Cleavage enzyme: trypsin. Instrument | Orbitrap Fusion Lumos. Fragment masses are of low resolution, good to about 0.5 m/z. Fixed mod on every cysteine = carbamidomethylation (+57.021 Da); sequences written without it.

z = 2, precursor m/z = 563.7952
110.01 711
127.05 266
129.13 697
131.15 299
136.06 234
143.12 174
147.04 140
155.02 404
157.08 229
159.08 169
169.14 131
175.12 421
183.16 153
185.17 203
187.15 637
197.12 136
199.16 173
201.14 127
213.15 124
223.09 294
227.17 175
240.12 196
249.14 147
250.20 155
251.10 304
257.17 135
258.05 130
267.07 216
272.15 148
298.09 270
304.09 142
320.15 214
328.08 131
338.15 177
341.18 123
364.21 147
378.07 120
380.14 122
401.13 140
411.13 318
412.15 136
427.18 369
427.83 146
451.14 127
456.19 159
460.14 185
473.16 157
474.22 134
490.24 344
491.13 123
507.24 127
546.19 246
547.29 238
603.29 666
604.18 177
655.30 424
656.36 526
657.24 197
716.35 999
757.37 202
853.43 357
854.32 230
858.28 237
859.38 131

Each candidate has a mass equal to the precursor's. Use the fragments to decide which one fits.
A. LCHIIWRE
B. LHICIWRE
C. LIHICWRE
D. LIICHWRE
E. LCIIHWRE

Selected: A, LCHIIWRE. b and y ions that find a matching peak: 9 for A, 7 for B, 7 for C, 6 for D and 6 for E.

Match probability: 99%
Marked peaks:
304.09 y2
490.24 y3
603.29 y4
716.35 y5
853.43 y6
427.18 y6^2+
411.13 b3
473.16 y3-17
507.24 y7^2+ or b4-17
110.01 Imm-H
159.08 Imm-W
491.13 y3 isotope
604.18 y4 isotope
854.32 y6 isotope